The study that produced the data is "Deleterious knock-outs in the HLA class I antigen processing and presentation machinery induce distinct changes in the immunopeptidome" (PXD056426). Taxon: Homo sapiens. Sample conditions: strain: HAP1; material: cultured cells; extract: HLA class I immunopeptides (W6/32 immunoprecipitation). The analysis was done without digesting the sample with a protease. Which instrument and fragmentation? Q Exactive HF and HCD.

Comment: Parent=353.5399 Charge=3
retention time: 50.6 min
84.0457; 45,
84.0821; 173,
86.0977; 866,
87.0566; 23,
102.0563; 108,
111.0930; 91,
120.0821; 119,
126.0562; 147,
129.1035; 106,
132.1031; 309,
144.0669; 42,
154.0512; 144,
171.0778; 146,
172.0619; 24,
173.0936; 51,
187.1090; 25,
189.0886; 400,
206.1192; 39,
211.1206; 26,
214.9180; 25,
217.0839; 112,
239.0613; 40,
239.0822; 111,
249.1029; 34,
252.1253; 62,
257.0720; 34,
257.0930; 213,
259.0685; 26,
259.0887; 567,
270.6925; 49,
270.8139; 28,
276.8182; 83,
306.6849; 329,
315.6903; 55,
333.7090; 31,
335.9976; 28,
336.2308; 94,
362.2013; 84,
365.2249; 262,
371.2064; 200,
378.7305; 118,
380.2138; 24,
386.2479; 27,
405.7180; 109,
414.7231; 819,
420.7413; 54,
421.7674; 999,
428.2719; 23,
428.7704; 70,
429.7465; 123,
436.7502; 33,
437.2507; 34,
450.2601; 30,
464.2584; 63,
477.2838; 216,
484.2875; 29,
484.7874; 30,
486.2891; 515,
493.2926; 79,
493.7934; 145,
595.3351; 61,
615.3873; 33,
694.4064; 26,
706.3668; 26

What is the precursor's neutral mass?
The expression (m/z − 1.00728) × 3 evaluates to 1057.598 Da.

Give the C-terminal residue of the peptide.
The residue is leucine or isoleucine (L/I).

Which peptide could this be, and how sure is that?
SEARLRDVL - near certain

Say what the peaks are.
84.0457 imm E-H2O
86.0977 imm L/I
102.0563 imm E
132.1031 y1
189.0886 a2
217.0839 b2
371.2064 internal RDV
386.2479 y6²⁺
405.7180 b7-H2O²⁺
414.7231 b7²⁺
421.7674 y7²⁺
464.2584 b8²⁺
477.2838 y8-H2O²⁺
484.2875 y4-H2O
486.2891 y8²⁺
615.3873 y5